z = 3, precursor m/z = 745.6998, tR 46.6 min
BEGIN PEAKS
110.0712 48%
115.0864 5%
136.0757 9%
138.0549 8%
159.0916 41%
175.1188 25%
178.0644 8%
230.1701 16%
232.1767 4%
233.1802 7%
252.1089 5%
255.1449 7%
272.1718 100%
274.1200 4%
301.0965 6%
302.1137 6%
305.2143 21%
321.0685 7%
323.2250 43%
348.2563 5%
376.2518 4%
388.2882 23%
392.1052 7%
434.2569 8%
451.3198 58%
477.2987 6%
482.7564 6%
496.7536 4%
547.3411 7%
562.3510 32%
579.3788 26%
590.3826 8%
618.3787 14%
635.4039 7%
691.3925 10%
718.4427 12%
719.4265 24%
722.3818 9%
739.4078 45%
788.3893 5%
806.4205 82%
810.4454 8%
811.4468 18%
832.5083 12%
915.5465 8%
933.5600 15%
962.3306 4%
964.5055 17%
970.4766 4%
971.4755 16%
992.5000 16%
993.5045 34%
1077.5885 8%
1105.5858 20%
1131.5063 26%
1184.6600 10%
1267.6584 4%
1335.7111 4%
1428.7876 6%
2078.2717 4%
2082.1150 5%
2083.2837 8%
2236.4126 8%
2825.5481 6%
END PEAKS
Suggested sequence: K(+304.21)EEDWIC(+57.02)C(+57.02)AC(+57.02)QK(+304.21)
How sure: 0.98
Modified residues: a TMTpro tag on K1, carbamidomethylation on C7, carbamidomethylation on C8, carbamidomethylation on C10 and a TMTpro tag on K12 | Formula: C82[13C]14H153N21[15N]4O29S3 | Theoretical neutral mass: 2234.0779 Da | Error: -0.2 ppm | Explained intensity: 39% | Cleavages seen: 10 of 11 | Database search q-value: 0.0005 | Organism: Rattus norvegicus | Measured neutral mass: 2234.078 Da
Fragment annotation: 451.3198 [y_1] | 579.3788 [y_2] | 739.4078 [y_3] | 810.4454 [y_4] | 970.4766 [y_5] | 562.3510 [b_2] | 691.3925 [b_3] | 806.4205 [b_4] | 992.5000 [b_5] | 496.7536 [b_5^2] | 1105.5858 [b_6] | 722.3818 [y_3-NH3] | 964.5055 [a_5] | 1077.5885 [a_6] | 392.1052 [internal-C(+57.02)C(+57.02)A] | 159.0916 [imm W] | 305.2143 [intact tag]

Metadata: Taxonomy: Rattus norvegicus. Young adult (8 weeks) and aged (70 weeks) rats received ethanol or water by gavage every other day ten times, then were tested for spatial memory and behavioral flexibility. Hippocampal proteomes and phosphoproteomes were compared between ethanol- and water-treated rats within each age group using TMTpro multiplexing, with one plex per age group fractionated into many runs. Protein digestion was performed with trypsin. Acquisition instrument: Q Exactive HF.